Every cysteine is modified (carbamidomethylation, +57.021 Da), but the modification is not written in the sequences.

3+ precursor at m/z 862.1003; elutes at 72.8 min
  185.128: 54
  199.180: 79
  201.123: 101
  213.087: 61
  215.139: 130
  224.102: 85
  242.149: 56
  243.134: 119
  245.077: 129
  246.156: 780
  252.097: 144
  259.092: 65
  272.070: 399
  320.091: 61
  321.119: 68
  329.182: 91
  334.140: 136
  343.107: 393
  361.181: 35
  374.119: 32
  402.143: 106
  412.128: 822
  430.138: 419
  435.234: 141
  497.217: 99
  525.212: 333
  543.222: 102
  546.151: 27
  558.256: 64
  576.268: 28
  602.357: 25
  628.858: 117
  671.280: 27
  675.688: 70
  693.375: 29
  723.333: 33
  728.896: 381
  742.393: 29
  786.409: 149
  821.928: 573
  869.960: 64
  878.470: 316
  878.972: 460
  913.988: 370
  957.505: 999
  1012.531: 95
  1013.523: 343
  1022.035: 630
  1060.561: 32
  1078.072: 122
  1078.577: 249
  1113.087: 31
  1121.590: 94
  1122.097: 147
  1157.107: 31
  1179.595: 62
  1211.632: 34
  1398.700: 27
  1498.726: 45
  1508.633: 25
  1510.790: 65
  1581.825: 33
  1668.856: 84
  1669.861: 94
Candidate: (pyro)-QCASLQSAIADAEQRGELALKDAR - almost certain, 99%
Modified residues: cyclisation to pyroglutamate on the N-terminus | Calculated mass: 2583.2711 Da | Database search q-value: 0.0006
Identified fragments:
  185.128: 54 <int(AI)>
  199.180: 79 <n/a>
  201.123: 101 <int(SL)>
  213.087: 61 <n/a>
  215.139: 130 <int(EL-CO)>
  224.102: 85 <n/a>
  242.149: 56 <int(LQ)>
  243.134: 119 <int(EL)>
  245.077: 129 <n/a>
  246.156: 780 <y2>
  252.097: 144 <n/a>
  259.092: 65 <n/a>
  272.070: 399 <b2>
  320.091: 61 <n/a>
  321.119: 68 <n/a>
  329.182: 91 <int(SLQ)>
  334.140: 136 <n/a>
  343.107: 393 <b3>
  361.181: 35 <y3>
  374.119: 32 <n/a>
  402.143: 106 <a4>
  412.128: 822 <b4-H2O>
  430.138: 419 <b4>
  435.234: 141 <n/a>
  497.217: 99 <n/a>
  525.212: 333 <b5-H2O>
  543.222: 102 <b5>
  546.151: 27 <n/a>
  558.256: 64 <n/a>
  576.268: 28 <n/a>
  602.357: 25 <y5>
  628.858: 117 <y11++>
  671.280: 27 <b6>
  675.688: 70 <n/a>
  693.375: 29 <y12++>
  723.333: 33 <n/a>
  728.896: 381 <y13++>
  742.393: 29 <n/a>
  786.409: 149 <y14++>
  821.928: 573 <y15++>
  869.960: 64 <y16-NH3++>
  878.470: 316 <y16++>
  878.972: 460 <y16++ isotope>
  913.988: 370 <y17++>
  957.505: 999 <y18++>
  1012.531: 95 <y19-H2O++>
  1013.523: 343 <n/a>
  1022.035: 630 <n/a>
  1060.561: 32 <n/a>
  1078.072: 122 <y20++>
  1078.577: 249 <y20++ isotope>
  1113.087: 31 <y21-NH3++>
  1121.590: 94 <y21++>
  1122.097: 147 <y21++ isotope>
  1157.107: 31 <y22++>
  1179.595: 62 <n/a>
  1211.632: 34 <n/a>
  1398.700: 27 <n/a>
  1498.726: 45 <n/a>
  1508.633: 25 <n/a>
  1510.790: 65 <n/a>
  1581.825: 33 <n/a>
  1668.856: 84 <n/a>
  1669.861: 94 <n/a>

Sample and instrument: This sample is of Capra hircus origin. The sample: material: rumen fluid. The protease here was trypsin. The peptides were measured on Q Exactive HF.